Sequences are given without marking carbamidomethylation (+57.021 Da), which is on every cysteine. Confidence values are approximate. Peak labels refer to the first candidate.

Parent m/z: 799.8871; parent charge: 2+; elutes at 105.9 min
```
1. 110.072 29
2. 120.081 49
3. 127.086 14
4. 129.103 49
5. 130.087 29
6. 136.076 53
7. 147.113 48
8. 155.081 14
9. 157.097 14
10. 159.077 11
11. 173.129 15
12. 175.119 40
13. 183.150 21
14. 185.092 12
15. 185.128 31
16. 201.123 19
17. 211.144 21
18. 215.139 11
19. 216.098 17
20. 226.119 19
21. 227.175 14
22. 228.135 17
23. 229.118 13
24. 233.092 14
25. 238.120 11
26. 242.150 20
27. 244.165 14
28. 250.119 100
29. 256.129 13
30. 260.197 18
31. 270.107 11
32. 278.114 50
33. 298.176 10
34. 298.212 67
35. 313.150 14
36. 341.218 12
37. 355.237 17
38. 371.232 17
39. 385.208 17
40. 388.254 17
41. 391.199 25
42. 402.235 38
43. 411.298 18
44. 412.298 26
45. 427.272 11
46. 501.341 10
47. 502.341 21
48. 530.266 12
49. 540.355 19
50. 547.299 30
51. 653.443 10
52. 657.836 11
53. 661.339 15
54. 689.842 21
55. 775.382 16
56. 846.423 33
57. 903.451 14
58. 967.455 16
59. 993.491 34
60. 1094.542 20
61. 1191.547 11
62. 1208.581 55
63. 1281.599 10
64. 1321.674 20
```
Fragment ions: 120.08 = imm. F, 136.08 = imm. Y, 175.12 = y1+, 250.12 = a2+, 278.11 = b2+, 391.20 = b3+, 547.30 = y4+, 661.34 = y5+, 775.38 = y6+, 846.42 = y7+, 993.49 = y8+, 1094.54 = y9+, 1191.55 = y10-NH3+, 1208.58 = y10+, 1321.67 = y11+
Candidate peptides:
- NYINTFANNPQFR (90%)
Modifications: none
Chemical formula: C72H103N21O21
Theoretical neutral mass: 1597.7637 Da
Precursor mass error: -2.6 ppm
Taxon: Caenorhabditis elegans
Precursor neutral mass: 1597.760 Da
Stretches of unproven order: N1-Y2, P10-F12

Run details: The study's record names Caenorhabditis elegans and Homo sapiens. Proteolysis was carried out with trypsin. Setup: Q Exactive HF, HCD.